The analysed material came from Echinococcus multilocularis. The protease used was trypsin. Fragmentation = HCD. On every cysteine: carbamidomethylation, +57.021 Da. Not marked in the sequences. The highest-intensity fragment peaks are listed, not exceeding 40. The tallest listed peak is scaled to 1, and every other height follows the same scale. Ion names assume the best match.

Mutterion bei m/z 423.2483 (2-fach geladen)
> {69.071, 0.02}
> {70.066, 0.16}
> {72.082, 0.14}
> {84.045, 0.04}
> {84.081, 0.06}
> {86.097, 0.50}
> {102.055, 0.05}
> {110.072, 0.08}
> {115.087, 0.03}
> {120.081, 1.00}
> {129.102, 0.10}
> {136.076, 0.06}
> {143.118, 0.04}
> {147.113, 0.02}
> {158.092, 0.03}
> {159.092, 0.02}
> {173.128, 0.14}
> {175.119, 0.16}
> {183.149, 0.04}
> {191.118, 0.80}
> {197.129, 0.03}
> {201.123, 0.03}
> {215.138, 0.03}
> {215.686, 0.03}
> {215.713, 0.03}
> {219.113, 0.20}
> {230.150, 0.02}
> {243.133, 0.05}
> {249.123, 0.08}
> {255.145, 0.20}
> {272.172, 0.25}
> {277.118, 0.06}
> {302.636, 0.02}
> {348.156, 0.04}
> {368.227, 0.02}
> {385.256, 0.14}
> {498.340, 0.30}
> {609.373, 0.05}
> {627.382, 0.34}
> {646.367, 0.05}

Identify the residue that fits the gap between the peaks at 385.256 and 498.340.
The peaks are 113.084 apart, matching leucine or isoleucine (L/I) with residue mass 113.084.

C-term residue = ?
Arginine, written R.

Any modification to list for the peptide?
No modification to report.

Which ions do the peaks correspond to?
  70.066 immonium P
  84.045 immonium E-H2O
  86.097 immonium L/I
  102.055 immonium E
  120.081 immonium F
  158.092 y1-NH3
  175.119 y1
  191.118 a2
  215.138 internal EI-CO
  219.113 b2
  243.133 internal EI
  249.123 internal FE-CO
  255.145 y2-NH3
  272.172 y2
  277.118 internal FE
  348.156 b3
  368.227 y3-NH3
  385.256 y3
  498.340 y4
  609.373 y5-H2O
  627.382 y5

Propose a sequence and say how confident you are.
AFEIIPR
Probability correct: 0.99